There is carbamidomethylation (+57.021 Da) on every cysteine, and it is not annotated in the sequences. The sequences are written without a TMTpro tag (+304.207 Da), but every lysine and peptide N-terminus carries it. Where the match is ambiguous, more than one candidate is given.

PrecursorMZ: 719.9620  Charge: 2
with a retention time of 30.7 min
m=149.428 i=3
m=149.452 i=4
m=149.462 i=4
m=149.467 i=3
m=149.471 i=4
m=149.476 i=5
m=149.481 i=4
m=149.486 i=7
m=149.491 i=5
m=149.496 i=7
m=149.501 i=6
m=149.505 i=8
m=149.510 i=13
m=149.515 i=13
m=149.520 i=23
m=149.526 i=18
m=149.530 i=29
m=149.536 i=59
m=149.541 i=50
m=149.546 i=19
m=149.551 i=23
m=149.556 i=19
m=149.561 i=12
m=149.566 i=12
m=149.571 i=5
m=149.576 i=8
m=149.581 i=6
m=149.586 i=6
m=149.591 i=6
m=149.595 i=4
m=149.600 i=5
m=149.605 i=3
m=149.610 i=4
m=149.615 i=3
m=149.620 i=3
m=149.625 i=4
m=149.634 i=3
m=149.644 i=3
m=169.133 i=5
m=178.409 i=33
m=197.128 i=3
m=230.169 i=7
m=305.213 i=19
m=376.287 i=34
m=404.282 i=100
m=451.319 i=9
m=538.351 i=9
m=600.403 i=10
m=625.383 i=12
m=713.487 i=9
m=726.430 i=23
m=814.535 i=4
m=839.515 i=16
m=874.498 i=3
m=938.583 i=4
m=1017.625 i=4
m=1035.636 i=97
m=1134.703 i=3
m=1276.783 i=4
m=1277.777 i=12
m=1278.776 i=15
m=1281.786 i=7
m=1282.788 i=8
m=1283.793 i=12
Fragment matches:
y1: 451.319
y2: 538.351
y3: 625.383
y4: 726.430
y5: 839.515
y6: 938.583
y7: 1035.636
b1: 404.282
b3: 600.403
b4: 713.487
b5: 814.535
y7-H2O: 1017.625
a1: 376.287
tag ion: 305.213
Peptide matches:
- VPVITSSK, probability 99%
Precursor mass error: +2.9 ppm
Explained intensity: 40%
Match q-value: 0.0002
Source protein: BTB/POZ domain-containing adapter for CUL3-mediated RhoA degradation protein 3 (KCTD10, Q9H3F6)
Neutral mass: 1437.909 Da

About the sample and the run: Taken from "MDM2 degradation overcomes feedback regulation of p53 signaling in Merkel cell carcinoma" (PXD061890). The analysed material came from Homo sapiens. Cleaved with trypsin. Spectra were acquired by HCD fragmentation; the instrument was Orbitrap Fusion Lumos.